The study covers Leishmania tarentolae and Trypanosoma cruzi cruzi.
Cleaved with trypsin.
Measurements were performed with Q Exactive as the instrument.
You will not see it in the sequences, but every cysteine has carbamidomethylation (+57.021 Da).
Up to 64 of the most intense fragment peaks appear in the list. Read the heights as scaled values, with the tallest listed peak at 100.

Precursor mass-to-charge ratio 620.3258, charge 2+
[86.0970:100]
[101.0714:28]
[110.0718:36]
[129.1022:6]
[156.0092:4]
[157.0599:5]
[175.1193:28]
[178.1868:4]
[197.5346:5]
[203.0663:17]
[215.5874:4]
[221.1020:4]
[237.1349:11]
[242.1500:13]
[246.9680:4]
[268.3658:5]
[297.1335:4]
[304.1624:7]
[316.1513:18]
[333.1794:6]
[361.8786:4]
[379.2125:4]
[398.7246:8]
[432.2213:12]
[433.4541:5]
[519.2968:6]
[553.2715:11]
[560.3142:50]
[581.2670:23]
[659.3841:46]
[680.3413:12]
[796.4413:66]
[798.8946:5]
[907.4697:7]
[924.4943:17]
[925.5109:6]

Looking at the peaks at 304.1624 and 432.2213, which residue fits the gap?
The separation is 128.0589, consistent with glutamine (Q) at residue mass 128.0586.

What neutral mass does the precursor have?
1238.637 Da. Working: subtract the proton mass 1.00728 from the m/z, then multiply by 2.

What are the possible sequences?
  SDIQHVKQER (prob. 99%)

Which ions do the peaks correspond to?
175.12  y1
304.16  y2
432.22  y3
560.31  y4
659.38  y5
796.44  y6
398.72  y6^2
924.49  y7
519.30  y8^2
203.07  b2
316.15  b3
581.27  b5
680.34  b6
907.47  y7-17
553.27  a5
237.13  int HV
242.15  int IQ
86.10  Imm-L/I
101.07  Imm-Q
110.07  Imm-H